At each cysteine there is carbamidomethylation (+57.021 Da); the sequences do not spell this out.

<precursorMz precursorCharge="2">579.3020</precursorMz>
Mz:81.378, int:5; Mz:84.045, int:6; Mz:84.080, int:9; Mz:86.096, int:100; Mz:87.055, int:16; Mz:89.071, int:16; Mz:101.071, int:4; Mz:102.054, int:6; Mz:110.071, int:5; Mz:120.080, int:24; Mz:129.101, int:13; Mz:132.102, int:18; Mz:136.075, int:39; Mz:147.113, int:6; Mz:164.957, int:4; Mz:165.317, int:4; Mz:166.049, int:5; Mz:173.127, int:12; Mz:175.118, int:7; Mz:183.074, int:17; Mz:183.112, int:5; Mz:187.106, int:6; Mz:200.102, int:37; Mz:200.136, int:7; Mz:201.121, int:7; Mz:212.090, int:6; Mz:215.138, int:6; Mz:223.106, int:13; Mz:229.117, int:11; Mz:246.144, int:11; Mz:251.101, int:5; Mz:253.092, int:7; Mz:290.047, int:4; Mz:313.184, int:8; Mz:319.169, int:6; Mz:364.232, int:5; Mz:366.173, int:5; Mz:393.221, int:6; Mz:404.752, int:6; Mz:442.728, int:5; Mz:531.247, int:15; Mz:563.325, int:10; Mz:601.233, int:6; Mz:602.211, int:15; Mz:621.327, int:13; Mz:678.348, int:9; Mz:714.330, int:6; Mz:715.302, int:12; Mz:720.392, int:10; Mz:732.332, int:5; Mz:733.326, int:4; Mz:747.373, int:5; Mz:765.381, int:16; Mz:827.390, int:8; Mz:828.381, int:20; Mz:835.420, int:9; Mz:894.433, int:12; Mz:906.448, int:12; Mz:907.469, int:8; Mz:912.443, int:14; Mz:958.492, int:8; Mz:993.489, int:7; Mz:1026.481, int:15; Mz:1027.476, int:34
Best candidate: AQIIHDSFNL
Probability correct: 99%
PTMs: none | Matched intensity: 56% | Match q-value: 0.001 | Protein: Aminopeptidase N (Anpep, P97449) | Residues: 658-667 | Neutral mass: 1156.589 Da
Ion assignments:
Mz:81.378, int:5, assignment:none; Mz:84.045, int:6, assignment:imm(Q-NH3); Mz:84.080, int:9, assignment:none; Mz:86.096, int:100, assignment:imm(L/I); Mz:87.055, int:16, assignment:imm(N); Mz:89.071, int:16, assignment:none; Mz:101.071, int:4, assignment:imm(Q); Mz:102.054, int:6, assignment:none; Mz:110.071, int:5, assignment:imm(H); Mz:120.080, int:24, assignment:imm(F); Mz:129.101, int:13, assignment:none; Mz:132.102, int:18, assignment:y1; Mz:136.075, int:39, assignment:none; Mz:147.113, int:6, assignment:none; Mz:164.957, int:4, assignment:none; Mz:165.317, int:4, assignment:none; Mz:166.049, int:5, assignment:none; Mz:173.127, int:12, assignment:none; Mz:175.118, int:7, assignment:none; Mz:183.074, int:17, assignment:b2-NH3; Mz:183.112, int:5, assignment:none; Mz:187.106, int:6, assignment:none; Mz:200.102, int:37, assignment:b2; Mz:200.136, int:7, assignment:none; Mz:201.121, int:7, assignment:none; Mz:212.090, int:6, assignment:none; Mz:215.138, int:6, assignment:none; Mz:223.106, int:13, assignment:none; Mz:229.117, int:11, assignment:y2-NH3; Mz:246.144, int:11, assignment:y2; Mz:251.101, int:5, assignment:none; Mz:253.092, int:7, assignment:internal HD; Mz:290.047, int:4, assignment:none; Mz:313.184, int:8, assignment:b3; Mz:319.169, int:6, assignment:none; Mz:364.232, int:5, assignment:internal IIH; Mz:366.173, int:5, assignment:internal IHD; Mz:393.221, int:6, assignment:y3; Mz:404.752, int:6, assignment:none; Mz:442.728, int:5, assignment:none; Mz:531.247, int:15, assignment:none; Mz:563.325, int:10, assignment:b5; Mz:601.233, int:6, assignment:none; Mz:602.211, int:15, assignment:none; Mz:621.327, int:13, assignment:none; Mz:678.348, int:9, assignment:b6; Mz:714.330, int:6, assignment:y6-H2O; Mz:715.302, int:12, assignment:y6-NH3; Mz:720.392, int:10, assignment:none; Mz:732.332, int:5, assignment:y6; Mz:733.326, int:4, assignment:none; Mz:747.373, int:5, assignment:b7-H2O; Mz:765.381, int:16, assignment:b7; Mz:827.390, int:8, assignment:y7-H2O; Mz:828.381, int:20, assignment:y7-NH3; Mz:835.420, int:9, assignment:none; Mz:894.433, int:12, assignment:b8-H2O; Mz:906.448, int:12, assignment:none; Mz:907.469, int:8, assignment:none; Mz:912.443, int:14, assignment:b8; Mz:958.492, int:8, assignment:y8; Mz:993.489, int:7, assignment:none; Mz:1026.481, int:15, assignment:b9; Mz:1027.476, int:34, assignment:none

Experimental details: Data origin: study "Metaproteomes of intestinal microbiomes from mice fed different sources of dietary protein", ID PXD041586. Proteolysis: trypsin. Peptides were fragmented with HCD and the spectra were recorded on Q Exactive HF.